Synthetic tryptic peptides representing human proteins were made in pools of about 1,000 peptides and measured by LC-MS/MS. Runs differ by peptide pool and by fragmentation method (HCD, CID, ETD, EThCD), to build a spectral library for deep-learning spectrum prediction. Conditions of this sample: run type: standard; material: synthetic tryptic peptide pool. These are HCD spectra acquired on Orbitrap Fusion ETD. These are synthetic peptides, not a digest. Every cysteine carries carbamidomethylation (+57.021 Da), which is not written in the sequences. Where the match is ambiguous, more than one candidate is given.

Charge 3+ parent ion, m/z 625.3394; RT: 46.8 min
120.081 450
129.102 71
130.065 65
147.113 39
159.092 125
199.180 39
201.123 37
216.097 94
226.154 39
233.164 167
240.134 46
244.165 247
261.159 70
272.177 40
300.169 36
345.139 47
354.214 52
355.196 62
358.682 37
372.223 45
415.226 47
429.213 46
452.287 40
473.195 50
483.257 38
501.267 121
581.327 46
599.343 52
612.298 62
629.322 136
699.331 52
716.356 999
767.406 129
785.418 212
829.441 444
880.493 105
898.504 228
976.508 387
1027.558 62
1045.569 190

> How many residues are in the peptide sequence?
The peptide is 15 residues long.

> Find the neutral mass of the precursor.
1872.996 Da. Working: subtract the proton mass 1.00728 from the m/z, then multiply by 3.

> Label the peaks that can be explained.
y1 (147.11); y2 (244.17); y3 (372.22); y4 (501.27); y5 (629.32); y6 (716.36); y6++ (358.68); y7 (829.44); y7++ (415.23); y8 (976.51); b5 (599.34); b6 (785.42); b7 (898.50); b8 (1045.57); y1-H2O (129.10); y2-H2O (226.15); y3-H2O (354.21); y3-NH3 (355.20); y4-H2O (483.26); y5-NH3 (612.30); y6-NH3 (699.33); b2-H2O (240.13); b4-H2O (452.29); b5-H2O (581.33); b6-H2O (767.41); b7-H2O (880.49); b8-H2O (1027.56); internal IS (201.12); internal SQ (216.10); internal LF-CO (233.16); internal LF (261.16); internal WL-CO (272.18); internal WL (300.17); internal SQE (345.14); internal LEW (429.21); internal SQEQ (473.20); imm. F (120.08); imm. W (159.09)

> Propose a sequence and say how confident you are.
EKVLEWLFISQEQPK
Confidence in the match: 99%
Competing matches: none

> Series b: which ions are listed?
b5, b6, b7 and b8.

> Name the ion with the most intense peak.
m/z 716.356 is due to y6, that is, the last 6 residues (SQEQPK), charge 1+.

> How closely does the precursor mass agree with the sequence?
Theoretical m/z = 625.3401, thus error = -1.2 ppm.